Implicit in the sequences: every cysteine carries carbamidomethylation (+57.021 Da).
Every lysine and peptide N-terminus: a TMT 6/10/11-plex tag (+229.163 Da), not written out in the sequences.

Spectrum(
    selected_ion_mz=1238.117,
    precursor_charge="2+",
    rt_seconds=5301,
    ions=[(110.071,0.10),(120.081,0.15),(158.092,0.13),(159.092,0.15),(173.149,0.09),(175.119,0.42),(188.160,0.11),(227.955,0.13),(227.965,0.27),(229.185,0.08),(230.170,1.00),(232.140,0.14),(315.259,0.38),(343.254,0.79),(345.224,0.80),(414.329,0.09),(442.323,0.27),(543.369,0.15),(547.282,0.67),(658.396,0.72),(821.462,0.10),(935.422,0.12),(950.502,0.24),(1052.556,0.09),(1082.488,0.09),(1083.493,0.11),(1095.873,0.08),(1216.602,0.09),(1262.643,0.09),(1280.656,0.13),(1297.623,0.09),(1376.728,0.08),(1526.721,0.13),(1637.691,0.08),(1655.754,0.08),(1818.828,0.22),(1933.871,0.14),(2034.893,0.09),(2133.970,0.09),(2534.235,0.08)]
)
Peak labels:
175.119 → y1
232.140 → y2
345.224 → y3
547.282 → y5
935.422 → y8
1082.488 → y9
343.254 → b1
442.323 → b2
543.369 → b3
658.396 → b4
821.462 → b5
950.502 → b6
1280.656 → b9
158.092 → y1-NH3
1262.643 → b9-H2O
315.259 → a1
414.329 → a2
120.081 → imm(F)
159.092 → imm(W)
230.170 → cleaved tag
1083.493 → y9 isotope
Top candidate: LVTDYETQTIFWSDSDLGR (confidence 99%)
PTMs: only the fixed ones; Formula: C108[13C]4H168N25[15N]O37; Monoisotopic mass: 2474.2168 Da; Explained intensity: 76%

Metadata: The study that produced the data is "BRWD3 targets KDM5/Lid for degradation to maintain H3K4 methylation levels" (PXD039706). The sample analysed here came from Drosophila melanogaster. Sample details: material: embryos; time: 18-24 h after egg laying; extract: anti-HA immunoprecipitation; mixed conditions: BRWD3-HA IP and Oregon-R control IP, 3 replicates each. Protein cleavage by trypsin. Tandem mass spectra were obtained on Orbitrap Fusion by means of HCD fragmentation.